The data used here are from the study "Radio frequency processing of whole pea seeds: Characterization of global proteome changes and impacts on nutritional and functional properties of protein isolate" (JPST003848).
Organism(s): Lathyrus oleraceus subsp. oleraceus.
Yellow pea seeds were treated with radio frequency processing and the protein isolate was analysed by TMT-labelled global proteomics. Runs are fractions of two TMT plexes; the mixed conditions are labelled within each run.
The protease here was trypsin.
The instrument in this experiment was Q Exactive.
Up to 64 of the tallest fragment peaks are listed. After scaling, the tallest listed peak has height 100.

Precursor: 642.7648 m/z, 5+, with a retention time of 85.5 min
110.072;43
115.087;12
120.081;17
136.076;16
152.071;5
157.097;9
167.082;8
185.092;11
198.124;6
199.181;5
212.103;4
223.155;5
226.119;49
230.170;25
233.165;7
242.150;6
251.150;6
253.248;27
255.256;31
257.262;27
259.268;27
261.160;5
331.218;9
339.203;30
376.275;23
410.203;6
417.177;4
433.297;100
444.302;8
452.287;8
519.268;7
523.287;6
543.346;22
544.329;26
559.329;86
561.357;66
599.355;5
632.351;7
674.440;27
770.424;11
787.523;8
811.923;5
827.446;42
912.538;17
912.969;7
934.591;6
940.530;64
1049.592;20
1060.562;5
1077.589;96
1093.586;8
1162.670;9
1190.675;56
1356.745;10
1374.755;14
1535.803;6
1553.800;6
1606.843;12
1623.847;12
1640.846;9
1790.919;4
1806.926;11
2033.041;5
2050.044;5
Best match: (tmt)-TIDPNGLHLPSYSP(ox)SPQLIFIIQGK(tmt)
Posterior probability: 40%
Runners-up: (tmt)-TIDPNGLHLP(ox)SYSPSPQLIFIIQGK(tmt), probability 15%; something else, probability 45%
Measured neutral mass: 3208.788 Da
Labelled peaks (first sequence):
immonium H: 110.07
immonium F: 120.08
immonium Y: 136.08
internal-PS-CO: 157.10
internal-PS-H2O: 167.08
internal-PS: 185.09
internal-PQ-CO: 198.12
internal-PN: 212.10
internal-LH-CO: 223.16
internal-PQ: 226.12
tag ion: 230.17
internal-IF-CO: 233.17
internal-QL: 242.15
internal-LH: 251.15
internal-IF: 261.16
b1: 331.22
internal-PQL: 339.20
y1: 376.28
y2: 433.30
b2: 444.30
internal-PQLI: 452.29
internal-PNGLH: 519.27
y3-H2O: 543.35
y3-NH3: 544.33
b3: 559.33
y3: 561.36
internal-PQLIF: 599.36
internal-PNGLHL: 632.35
y4: 674.44
b5: 770.42
y5: 787.52
b6: 827.45
a7: 912.54
b15(2+): 912.97
y6: 934.59
b7: 940.53
a8: 1049.59
b8-NH3: 1060.56
b8: 1077.59
a9: 1162.67
b9: 1190.68
b11-H2O: 1356.75
b11: 1374.76
b13-H2O: 1606.84
b15-H2O: 1806.93
b17: 2050.04